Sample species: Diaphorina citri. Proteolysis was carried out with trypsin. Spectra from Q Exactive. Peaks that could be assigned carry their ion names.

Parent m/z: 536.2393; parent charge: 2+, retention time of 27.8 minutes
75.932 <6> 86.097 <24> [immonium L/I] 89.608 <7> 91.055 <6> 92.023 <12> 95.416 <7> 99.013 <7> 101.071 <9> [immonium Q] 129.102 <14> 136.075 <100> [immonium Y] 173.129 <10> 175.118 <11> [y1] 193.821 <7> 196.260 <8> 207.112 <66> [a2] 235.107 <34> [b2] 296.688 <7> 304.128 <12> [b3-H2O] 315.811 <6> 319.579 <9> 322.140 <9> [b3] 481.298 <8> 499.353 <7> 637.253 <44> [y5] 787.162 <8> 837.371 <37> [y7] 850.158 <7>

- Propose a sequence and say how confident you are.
  YASIC[+45.9877]QANR
Assignment confidence: firm

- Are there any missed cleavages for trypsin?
  No missed cleavages.

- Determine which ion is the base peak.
  The ion observed at m/z 136.075 is immonium Y. It represents the immonium ion of tyrosine.